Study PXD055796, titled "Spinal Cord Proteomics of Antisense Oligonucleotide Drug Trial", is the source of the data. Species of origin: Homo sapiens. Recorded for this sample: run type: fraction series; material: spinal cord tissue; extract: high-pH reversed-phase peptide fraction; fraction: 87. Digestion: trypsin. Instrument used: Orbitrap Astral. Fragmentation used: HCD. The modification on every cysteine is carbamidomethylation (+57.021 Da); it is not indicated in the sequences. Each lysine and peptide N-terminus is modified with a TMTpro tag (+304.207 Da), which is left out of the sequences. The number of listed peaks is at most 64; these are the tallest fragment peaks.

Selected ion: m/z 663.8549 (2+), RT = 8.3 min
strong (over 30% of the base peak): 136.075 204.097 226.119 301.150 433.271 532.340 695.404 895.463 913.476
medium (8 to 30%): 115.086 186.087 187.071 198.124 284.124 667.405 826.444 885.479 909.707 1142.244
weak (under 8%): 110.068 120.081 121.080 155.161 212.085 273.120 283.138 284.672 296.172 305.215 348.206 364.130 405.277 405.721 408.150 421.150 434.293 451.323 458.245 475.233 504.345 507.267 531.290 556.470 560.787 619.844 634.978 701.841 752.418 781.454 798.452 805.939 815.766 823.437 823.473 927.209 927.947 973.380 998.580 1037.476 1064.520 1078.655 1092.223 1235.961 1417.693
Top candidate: QVYMSLPQG
Confidence in the match: 99%
Modified residues: only the fixed ones | Precursor error: -1.6 ppm | Matched intensity: 72% | Protein's organism: Homo sapiens | Termini: one end was not made by the enzyme
Peak labels: {"y2": 204.097, "y3": 301.150, "b1": 433.271, "b2": 532.340, "b3": 695.404, "b4": 826.444, "b5": 913.476, "y2-H2O": 186.087, "y2-NH3": 187.071, "y3-H2O": 283.138, "y3-NH3": 284.124, "b5-H2O": 895.463, "a1": 405.277, "a2": 504.345, "a3": 667.405, "a4": 798.452, "a5": 885.479, "PQ-CO internal": 198.124, "PQ internal": 226.119, "Imm-Y": 136.075, "tag ion": 305.215}